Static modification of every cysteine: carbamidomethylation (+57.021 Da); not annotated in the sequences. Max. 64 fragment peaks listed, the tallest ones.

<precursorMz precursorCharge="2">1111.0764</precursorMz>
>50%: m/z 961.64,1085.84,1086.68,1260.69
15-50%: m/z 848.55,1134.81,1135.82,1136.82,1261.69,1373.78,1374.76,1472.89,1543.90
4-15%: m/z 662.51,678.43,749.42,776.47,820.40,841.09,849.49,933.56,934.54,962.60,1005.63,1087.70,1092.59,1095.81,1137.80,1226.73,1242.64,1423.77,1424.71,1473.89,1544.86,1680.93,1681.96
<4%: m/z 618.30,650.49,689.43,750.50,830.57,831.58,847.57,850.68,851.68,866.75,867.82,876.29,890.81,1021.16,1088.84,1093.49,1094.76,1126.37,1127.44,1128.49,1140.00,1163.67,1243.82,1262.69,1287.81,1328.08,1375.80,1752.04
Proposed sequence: WLGLAHAVLPASASASASAGGGGGR 0.99
Modifications: none
Monoisotopic mass: 2220.1400 Da
Intensity explained: 57%
From protein: Uncharacterized protein (CHLRE_12g548350v5, A0A2K3D6E0)
Protein positions: 353-377
Order not shown by the fragments: W1-L4, S18-R25
Fragment matches: 1260.69 y(16); 961.64 b(9); 1373.78 y(17); 1261.69 y(16) 13C; 1472.89 y(18); 848.55 b(8); 1543.90 y(19); 962.60 b(9) 13C; 841.09 y(20)²⁺; 749.42 b(7); 1473.89 y(18) 13C; 1544.86 y(19) 13C; 1092.59 y(14); 1680.93 y(20); 678.43 b(6); 934.54 y(12); 849.49 b(8) 13C; 1681.96 y(20) 13C; 1242.64 y(16)-H2O; 1005.63 y(13); 776.47 y(10); 1287.81 b(13); 1243.82 y(16)-H2O 13C; 1163.67 y(15); 1093.49 y(14) 13C; 618.30 y(8); 650.49 a(6); 847.57 y(11); 1752.04 y(21); 689.43 y(9); 750.50 b(7) 13C; 830.57 b(8)-H2O

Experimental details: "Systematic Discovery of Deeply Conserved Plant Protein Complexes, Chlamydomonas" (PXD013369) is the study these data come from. The sample was taken from Chlamydomonas reinhardtii. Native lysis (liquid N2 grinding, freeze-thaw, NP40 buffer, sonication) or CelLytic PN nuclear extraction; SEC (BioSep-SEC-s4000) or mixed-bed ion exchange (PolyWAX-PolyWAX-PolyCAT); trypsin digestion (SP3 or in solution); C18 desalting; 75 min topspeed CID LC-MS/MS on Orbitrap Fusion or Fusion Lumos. Cleaved with trypsin. MS2 resolution: low (0.5 m/z tolerance).